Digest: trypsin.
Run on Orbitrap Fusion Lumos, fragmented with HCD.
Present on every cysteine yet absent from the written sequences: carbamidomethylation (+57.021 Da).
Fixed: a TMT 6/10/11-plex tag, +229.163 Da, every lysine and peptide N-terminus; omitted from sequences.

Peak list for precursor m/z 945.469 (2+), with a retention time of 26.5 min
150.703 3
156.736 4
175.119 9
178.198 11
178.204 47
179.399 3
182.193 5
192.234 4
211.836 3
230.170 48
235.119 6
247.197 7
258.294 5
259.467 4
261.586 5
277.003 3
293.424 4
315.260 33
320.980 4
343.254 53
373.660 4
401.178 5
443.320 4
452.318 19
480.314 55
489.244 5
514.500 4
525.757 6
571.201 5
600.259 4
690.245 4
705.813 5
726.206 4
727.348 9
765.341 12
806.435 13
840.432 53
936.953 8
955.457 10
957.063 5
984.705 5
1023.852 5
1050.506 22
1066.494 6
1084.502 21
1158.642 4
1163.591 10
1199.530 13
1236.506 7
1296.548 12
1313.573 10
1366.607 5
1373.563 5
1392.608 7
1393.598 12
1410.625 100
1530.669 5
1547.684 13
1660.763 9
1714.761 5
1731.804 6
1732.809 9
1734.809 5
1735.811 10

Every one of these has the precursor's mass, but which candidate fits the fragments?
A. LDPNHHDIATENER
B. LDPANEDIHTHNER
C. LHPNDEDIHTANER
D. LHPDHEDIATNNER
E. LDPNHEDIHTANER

Option C. Matches (b and y ions) = 5 for A, 3 for B, 17 for C, 7 for D and 12 for E.

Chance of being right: 0.99
Peak annotations:
1410.625  y(12)
480.314  b(2)
840.432  y(7)
343.254  b(1)
230.170  intact tag
315.260  a(1)
1050.506  b(7)
1084.502  y(9)
452.318  a(2)
1547.684  y(13)
806.435  b(5)
1199.530  y(10)
765.341  y(13)-H2O++
1393.598  y(12)-NH3
1296.548  y(11)-NH3
1313.573  y(11)
955.457  y(8)
1163.591  b(8)
175.119  y(1)
727.348  y(6)
936.953  precursor-NH3++
1392.608  y(12)-H2O
235.119  internal HP
525.757  b(7)++
1066.494  y(9)-H2O
1530.669  y(13)-NH3
489.244  y(4)
401.178  y(3)-NH3
571.201  internal PNDED
705.813  y(12)++